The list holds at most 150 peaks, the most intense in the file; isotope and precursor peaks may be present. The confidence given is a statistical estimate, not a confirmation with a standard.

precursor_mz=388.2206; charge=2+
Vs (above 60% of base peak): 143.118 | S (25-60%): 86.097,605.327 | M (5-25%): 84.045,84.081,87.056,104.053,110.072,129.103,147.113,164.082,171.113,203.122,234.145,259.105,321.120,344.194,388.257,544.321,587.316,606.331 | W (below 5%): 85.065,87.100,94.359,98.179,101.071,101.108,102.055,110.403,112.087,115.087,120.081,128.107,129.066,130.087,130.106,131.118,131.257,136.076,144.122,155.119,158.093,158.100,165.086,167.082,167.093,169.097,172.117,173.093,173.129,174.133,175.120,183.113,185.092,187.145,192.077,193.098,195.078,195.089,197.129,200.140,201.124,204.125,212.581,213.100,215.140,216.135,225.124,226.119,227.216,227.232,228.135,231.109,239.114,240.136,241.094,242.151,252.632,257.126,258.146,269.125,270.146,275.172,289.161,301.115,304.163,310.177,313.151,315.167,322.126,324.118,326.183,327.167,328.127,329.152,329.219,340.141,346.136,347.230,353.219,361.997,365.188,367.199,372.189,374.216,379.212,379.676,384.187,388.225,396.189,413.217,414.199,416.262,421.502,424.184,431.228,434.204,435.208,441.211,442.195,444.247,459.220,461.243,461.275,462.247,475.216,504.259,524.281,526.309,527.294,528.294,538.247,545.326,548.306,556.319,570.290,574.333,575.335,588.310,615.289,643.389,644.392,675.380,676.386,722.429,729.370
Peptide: GIGSNLSK (99%)
Elemental formula: C32H58N10O12
Theoretical neutral mass: 774.4236 Da
Share of listed intensity explained: 64%
Bond coverage: 6 of 7
Protein's organism: Danio rerio
Order taken from the database: G1-I2
Annotated peaks: Imm-K-NH3 (84.081); Imm-L/I (86.097); Imm-N (87.056); Imm-L/I+i (87.100); Imm-K (101.108); y_1-H2O (129.103); y_1-NH3 (130.087); y_1-H2O+i (130.106); a_2 (143.118); a_2+i (144.122); y_1 (147.113); b_2 (171.113); b_2+i (172.117); internal LS-CO (173.129); internal LS-CO+i (174.133); internal LS-H2O (183.113); a_3 (200.140); internal LS (201.124); y_2-H2O (216.135); b_3 (228.135); y_2 (234.145); internal IGS-H2O (240.136); internal GSN-H2O (241.094); internal IGS (258.146); internal GSN (259.105); b_4 (315.167); y_3-H2O (329.219); y_3 (347.230); internal IGSN (372.189); precursor-H2O^2 (379.212); y_4-NH3 (444.247); y_4 (461.275); b_6-H2O (524.281); y_5 (548.306); y_6-H2O (587.316); y_6 (605.327); y_6+i (606.331)

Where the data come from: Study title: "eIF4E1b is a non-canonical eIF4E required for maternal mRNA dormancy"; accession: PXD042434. The sample originates from Danio rerio. Peptides were produced with trypsin as the protease. Fragmentation | HCD.